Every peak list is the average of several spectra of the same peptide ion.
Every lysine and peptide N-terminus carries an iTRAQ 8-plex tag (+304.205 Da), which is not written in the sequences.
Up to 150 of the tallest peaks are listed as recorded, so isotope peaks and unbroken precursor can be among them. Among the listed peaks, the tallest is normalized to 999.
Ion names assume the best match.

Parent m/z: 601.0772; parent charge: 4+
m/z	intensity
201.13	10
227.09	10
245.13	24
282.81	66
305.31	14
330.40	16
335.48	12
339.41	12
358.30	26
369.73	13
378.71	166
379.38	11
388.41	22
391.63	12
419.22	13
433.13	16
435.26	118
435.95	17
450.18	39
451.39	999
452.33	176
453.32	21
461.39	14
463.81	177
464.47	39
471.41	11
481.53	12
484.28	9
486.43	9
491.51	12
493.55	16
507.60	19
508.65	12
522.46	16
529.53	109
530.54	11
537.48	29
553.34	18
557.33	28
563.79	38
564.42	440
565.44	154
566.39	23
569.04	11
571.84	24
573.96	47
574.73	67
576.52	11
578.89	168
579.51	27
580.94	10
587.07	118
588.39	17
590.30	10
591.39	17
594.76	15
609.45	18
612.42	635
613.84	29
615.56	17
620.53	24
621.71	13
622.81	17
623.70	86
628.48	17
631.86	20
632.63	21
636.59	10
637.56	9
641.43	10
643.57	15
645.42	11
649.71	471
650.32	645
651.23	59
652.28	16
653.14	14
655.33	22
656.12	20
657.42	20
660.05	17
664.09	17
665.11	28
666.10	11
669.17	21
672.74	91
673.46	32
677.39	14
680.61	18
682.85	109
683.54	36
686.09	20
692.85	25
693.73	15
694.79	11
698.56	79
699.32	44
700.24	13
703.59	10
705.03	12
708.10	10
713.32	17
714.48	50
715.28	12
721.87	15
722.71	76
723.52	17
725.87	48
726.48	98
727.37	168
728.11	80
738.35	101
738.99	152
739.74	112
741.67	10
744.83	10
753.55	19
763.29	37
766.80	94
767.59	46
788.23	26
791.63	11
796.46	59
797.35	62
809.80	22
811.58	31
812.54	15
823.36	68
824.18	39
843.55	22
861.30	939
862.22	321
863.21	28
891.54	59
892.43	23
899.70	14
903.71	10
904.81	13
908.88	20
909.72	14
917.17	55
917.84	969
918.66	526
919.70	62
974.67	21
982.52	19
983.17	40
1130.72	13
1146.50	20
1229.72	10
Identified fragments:
* 451.39 = y1
* 378.71 = y4^2+
* 435.26 = y5^2+
* 463.81 = y6^2+
* 529.53 = y7^2+
* 578.89 = y8^2+
* 686.09 = y10^2+
* 714.48 = y11^2+
* 788.23 = y12^2+
* 861.30 = y13^2+
* 974.67 = b5
* 1146.50 = b7
* 623.70 = b8^2+
* 672.74 = b9^2+
* 738.35 = b10^2+
* 766.80 = b11^2+
* 537.48 = a2
Candidates, best first:
1) FLDM[Oxidation]FGDVVMGIPHAK, 99%
Mods: oxidation on M4; Matched intensity: 29%; Bond coverage: 11 of 15; Source protein: Pyruvate, phosphate dikinase 1, chloroplastic (PPDK, O23404); Residues: 227-242; Taxon: Arabidopsis thaliana; Order not fixed by the main ion series: F1-D3, P13-A15

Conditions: Taxonomy: Arabidopsis thaliana. Fragmentation by CID. MS2 resolution: low (0.5 m/z tolerance).